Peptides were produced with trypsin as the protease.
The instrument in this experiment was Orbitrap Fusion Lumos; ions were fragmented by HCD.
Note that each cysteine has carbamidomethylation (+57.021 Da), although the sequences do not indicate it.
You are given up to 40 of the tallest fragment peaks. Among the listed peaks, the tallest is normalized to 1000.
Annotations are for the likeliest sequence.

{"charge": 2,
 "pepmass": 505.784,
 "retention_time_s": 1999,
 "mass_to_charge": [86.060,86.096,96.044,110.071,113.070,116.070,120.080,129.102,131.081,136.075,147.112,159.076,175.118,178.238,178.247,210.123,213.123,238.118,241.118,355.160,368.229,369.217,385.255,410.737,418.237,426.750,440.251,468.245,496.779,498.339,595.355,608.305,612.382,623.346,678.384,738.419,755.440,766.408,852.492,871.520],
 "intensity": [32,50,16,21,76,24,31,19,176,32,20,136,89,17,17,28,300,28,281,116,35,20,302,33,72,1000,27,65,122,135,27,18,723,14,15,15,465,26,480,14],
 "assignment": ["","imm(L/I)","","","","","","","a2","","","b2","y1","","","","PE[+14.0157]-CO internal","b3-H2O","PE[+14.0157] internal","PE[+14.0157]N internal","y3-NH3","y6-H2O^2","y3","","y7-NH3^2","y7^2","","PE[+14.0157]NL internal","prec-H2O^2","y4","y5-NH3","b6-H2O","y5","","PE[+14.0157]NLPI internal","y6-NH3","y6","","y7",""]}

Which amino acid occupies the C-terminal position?
It is arginine (R).

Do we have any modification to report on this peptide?
Yes, methylation on E4.

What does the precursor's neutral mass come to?
1009.553 Da, i.e. (m/z − 1.00728) × 2.

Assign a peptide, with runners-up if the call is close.
* GTPE[+14.0157]NLPIR - 90%

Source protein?
Internalin-like protein (PI172_0305, A0AAD1BGH2), residues 128 to 136 (not unique: other genes encoding it, 5).